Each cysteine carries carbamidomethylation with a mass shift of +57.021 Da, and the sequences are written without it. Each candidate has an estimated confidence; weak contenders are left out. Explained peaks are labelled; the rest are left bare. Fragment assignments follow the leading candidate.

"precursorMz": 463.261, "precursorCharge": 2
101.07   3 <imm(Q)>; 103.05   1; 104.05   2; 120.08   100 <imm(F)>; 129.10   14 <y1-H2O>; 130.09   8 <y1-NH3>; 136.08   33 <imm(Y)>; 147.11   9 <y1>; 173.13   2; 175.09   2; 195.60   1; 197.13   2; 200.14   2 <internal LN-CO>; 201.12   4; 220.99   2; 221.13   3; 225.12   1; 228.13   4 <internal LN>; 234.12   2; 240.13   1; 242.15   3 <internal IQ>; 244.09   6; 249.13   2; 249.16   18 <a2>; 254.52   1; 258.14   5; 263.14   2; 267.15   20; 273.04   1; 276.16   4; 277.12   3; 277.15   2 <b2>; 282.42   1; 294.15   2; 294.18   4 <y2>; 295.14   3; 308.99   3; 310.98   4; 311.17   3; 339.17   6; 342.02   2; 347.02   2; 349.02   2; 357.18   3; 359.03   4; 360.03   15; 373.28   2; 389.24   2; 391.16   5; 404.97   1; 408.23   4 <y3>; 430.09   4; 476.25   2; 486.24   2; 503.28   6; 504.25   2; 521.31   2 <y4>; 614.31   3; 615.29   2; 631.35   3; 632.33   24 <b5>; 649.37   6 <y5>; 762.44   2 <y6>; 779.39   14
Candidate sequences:
1) YIQLNFK, 99%
Modified residues: none | Intensity explained: 59% | Cleavages seen: 6 of 6 | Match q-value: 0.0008 | Source protein: Myosin motor domain-containing protein (H312_03016, A0A059EXH1) | Protein positions: 210-216 | Species: Anncaliia algerae | Neutral mass: 924.507 Da | Order taken from the database: none

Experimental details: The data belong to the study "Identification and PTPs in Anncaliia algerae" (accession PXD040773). Source species: Anncaliia algerae. Sample conditions: material: purified polar tubes from germinated spores; extract: total extract: 2.5% SDS with 100 mM DTT. The proteins underwent trypsin digestion. Instrument = Q Exactive HF; fragmentation = HCD.